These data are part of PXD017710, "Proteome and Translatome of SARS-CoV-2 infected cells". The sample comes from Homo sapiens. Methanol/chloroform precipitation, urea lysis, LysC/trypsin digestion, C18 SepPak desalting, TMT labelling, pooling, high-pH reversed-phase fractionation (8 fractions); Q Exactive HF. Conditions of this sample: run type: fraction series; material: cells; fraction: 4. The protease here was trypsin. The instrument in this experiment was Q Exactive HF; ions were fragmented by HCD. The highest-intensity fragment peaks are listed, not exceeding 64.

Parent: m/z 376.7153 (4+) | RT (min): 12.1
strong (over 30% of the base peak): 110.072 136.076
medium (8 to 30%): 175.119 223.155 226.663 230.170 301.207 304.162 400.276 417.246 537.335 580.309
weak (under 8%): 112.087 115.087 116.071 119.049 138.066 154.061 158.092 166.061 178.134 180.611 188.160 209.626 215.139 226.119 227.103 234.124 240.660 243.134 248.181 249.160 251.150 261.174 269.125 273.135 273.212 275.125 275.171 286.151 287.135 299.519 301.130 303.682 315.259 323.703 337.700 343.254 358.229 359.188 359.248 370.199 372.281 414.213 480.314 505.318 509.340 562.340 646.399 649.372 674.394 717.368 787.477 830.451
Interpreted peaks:
ion	m/z
y1	175.12
y2	304.16
y3	417.25
y4	580.31
y5	717.37
y5++	359.19
y6	830.45
b1	301.21
b2	400.28
b3	537.34
b4	674.39
b4++	337.70
b5	787.48
y1-NH3	158.09
y2-H2O	286.15
y2-NH3	287.14
a1	273.21
a2	372.28
a3	509.34
a4	646.40
int(IE-CO)	215.14
int(HL-CO)	223.16
int(IE)	243.13
int(HL)	251.15
int(HY-CO)	273.14
int(HH)	275.13
int(HY)	301.13
int(LHY)	414.21
imm(H)	110.07
imm(R-NH3)	112.09
imm(Y)	136.08
cleaved tag	230.17
Potential peptides:
1. (tmt)-AVHHLHYIER (99%)
Mods: a TMT 6/10/11-plex tag on the N-terminus
Molecular formula: C66[13C]4H107N20[15N]O16
Theoretical neutral mass: 1502.8309 Da
Share of listed intensity explained: 79%
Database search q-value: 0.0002
Measured neutral mass: 1502.832 Da
Stretches of unproven order: none